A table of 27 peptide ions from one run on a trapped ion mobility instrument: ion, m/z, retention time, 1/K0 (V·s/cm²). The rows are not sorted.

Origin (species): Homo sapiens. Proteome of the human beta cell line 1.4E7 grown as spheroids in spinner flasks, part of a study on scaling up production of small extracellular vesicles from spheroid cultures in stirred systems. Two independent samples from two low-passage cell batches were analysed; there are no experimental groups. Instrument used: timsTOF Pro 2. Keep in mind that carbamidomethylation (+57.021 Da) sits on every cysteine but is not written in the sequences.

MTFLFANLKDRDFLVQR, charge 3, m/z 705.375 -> 1/K0 0.925, RT 37.4 min
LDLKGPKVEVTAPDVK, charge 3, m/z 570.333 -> 1/K0 0.885, RT 22.9 min
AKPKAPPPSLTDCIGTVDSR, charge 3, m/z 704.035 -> 1/K0 0.883, RT 19.0 min
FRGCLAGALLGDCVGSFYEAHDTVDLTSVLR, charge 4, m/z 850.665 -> 1/K0 1.071, RT 41.8 min
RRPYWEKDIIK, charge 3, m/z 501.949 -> 1/K0 0.778, RT 15.1 min
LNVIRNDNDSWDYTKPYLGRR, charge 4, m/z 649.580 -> 1/K0 0.871, RT 25.3 min
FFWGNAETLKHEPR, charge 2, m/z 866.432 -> 1/K0 1.135, RT 25.4 min
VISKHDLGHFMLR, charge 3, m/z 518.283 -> 1/K0 0.825, RT 20.9 min
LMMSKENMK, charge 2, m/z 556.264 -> 1/K0 0.867, RT 9.4 min
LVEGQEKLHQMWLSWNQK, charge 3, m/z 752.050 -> 1/K0 0.936, RT 32.5 min
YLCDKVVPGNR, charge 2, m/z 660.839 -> 1/K0 0.937, RT 13.6 min
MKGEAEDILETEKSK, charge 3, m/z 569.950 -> 1/K0 0.823, RT 15.2 min
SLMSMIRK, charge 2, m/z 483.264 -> 1/K0 0.824, RT 22.1 min
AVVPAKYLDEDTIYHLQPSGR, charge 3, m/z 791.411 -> 1/K0 0.995, RT 30.7 min
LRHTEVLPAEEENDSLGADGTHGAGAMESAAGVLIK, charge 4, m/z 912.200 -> 1/K0 1.110, RT 30.3 min
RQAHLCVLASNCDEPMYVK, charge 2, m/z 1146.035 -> 1/K0 1.212, RT 21.5 min
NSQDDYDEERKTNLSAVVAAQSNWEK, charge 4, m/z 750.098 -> 1/K0 0.960, RT 27.3 min
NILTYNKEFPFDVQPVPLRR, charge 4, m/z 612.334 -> 1/K0 0.900, RT 35.6 min
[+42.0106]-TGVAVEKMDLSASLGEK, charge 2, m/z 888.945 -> 1/K0 1.102, RT 20.4 min
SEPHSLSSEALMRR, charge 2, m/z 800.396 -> 1/K0 1.057, RT 14.4 min
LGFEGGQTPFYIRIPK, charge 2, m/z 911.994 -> 1/K0 1.133, RT 36.2 min
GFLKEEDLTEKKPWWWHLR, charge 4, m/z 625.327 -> 1/K0 0.908, RT 32.5 min
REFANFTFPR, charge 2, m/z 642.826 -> 1/K0 0.940, RT 28.7 min
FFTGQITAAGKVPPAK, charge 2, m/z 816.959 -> 1/K0 1.084, RT 23.2 min
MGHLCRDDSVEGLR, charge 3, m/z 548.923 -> 1/K0 0.806, RT 13.2 min
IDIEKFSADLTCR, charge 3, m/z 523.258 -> 1/K0 0.768, RT 32.3 min
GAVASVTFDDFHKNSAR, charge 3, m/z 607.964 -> 1/K0 0.861, RT 19.8 min